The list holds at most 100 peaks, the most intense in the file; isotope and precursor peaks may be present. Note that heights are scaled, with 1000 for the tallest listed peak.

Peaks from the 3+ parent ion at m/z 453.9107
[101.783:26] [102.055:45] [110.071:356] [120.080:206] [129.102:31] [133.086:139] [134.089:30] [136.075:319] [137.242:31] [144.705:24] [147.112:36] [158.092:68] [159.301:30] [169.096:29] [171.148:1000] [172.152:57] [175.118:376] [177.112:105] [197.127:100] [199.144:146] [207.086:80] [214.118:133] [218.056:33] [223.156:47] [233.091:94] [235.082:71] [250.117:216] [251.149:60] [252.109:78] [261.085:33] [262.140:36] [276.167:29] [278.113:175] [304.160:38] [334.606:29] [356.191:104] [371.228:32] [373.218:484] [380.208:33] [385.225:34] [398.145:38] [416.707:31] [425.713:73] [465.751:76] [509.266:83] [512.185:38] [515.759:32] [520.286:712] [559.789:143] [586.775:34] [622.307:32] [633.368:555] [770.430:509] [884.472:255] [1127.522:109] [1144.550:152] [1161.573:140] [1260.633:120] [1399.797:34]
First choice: VVNYNHLFPTR (prob. 99%)
Mods: none
Molecular formula: C63H94N18O16
Monoisotopic mass: 1358.7095 Da
Precursor mass error: +0.6 ppm
Bond coverage: 9 of 10
Source protein: Ribosomal 60S subunit protein L27A (DASC09_023840, A0AAV5QKB6)
Position in protein: 74-84
Order not shown by the fragments: N3-Y4
Fragment ions: 110.071 = H immonium, 120.080 = F immonium, 136.075 = Y immonium, 158.092 = y1-NH3, 171.148 = a2, 172.152 = a2 M+1, 175.118 = y1, 199.144 = b2, 214.118 = internal-VN, 223.156 = internal-HL-CO, 250.117 = internal-NY-CO, 251.149 = internal-HL, 252.109 = internal-NH, 276.167 = y2, 278.113 = internal-NY, 356.191 = y3-NH3, 373.218 = y3, 515.759 = y8-NH3++, 520.286 = y4, 622.307 = y10-NH3++, 633.368 = y5, 770.430 = y6, 884.472 = y7, 1144.550 = y9-NH3, 1161.573 = y9, 1260.633 = y10

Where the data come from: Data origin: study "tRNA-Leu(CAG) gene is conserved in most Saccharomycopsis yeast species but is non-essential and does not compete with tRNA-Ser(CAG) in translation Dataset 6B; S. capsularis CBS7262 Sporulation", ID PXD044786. In terms of species, the sample is from Saccharomycopsis capsularis. Conditions of this sample: strain: CBS7262; material: cells; treatment: sporulation conditions; medium: YM agar; time: 24 days at 25°C. Proteolysis: trypsin. Spectra were acquired on Q Exactive. Fragments with a clear isotope pattern were recalculated as singly charged ions.